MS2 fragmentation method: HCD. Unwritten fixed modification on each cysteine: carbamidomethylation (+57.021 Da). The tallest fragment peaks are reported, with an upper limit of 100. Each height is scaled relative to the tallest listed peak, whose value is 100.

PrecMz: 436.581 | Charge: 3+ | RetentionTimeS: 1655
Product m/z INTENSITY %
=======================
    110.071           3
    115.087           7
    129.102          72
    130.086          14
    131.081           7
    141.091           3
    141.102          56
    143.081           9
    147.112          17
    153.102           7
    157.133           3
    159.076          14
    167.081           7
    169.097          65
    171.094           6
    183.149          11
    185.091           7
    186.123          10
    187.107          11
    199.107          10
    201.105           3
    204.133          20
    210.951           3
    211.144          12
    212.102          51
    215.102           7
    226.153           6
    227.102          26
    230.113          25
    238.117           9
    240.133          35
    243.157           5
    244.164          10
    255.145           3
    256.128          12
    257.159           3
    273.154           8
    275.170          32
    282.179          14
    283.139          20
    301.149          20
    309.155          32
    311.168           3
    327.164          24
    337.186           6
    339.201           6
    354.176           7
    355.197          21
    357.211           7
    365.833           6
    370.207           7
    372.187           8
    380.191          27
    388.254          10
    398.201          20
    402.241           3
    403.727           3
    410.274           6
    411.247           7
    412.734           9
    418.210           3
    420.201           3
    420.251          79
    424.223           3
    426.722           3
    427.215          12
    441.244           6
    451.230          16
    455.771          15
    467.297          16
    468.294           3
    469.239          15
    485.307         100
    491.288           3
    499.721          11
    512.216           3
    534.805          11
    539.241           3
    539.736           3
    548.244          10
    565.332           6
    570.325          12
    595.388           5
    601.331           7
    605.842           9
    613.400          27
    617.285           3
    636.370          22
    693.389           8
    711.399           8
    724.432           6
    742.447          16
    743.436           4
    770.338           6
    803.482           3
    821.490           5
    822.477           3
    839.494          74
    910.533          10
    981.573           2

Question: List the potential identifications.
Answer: PAASAAPEKPLAGK
Probability correct: 99%
Other possibilities: n/a

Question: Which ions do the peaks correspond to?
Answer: 485.307 [y5]; 420.251 [y8 2+]; 839.494 [y8]; 129.102 [y1-H2O]; 169.097 [b2]; 141.102 [a2]; 212.102 [AAS-H2O internal]; 240.133 [b3]; 275.170 [y3]; 309.155 [b4-H2O]; 380.191 [b5-H2O]; 613.400 [y6]; 227.102 [PE internal]; 230.113 [AAS internal]; 327.164 [b4]; 636.370 [PEKPLA internal]; 355.197 [PEK internal]; 301.149 [AASA internal]; 398.201 [b5]; 204.133 [y2]; 147.112 [y1]; 742.447 [y7]; 451.230 [b6-H2O]; 469.239 [b6]; 455.771 [y9 2+]; 130.086 [y1-NH3]; 282.179 [PLA internal]; 159.076 [AS internal]; 211.144 [PL internal]; 570.325 [y12 2+]; 187.107 [y2-NH3]; 534.805 [y11 2+]; 183.149 [PL-CO internal]; 910.533 [y9]; 186.123 [y2-H2O]; 388.254 [y4]; 199.107 [PE-CO internal]; 605.842 [y13 2+]; 143.081 [AA internal]; 131.081 [AS-CO internal]; 115.087 [AA-CO internal]; 411.247 [y8-H2O 2+]; 370.207 [a5]; 337.186 [PEK-H2O internal]; 441.244 [a6]; 410.274 [KPLA internal]; 565.332 [PEKPL internal]; 226.153 [KP internal]; 724.432 [y7-H2O]; 339.201 [PLAG internal]; 243.157 [y5 2+]; 821.490 [y8-H2O]; 257.159 [y3-H2O]; 491.288 [y10 2+]; 981.573 [y10]

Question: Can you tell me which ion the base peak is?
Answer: m/z 485.307 = y5; the last 5 residues (PLAGK), charge 1+.

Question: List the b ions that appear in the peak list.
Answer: b2, b3, b4, b5 and b6.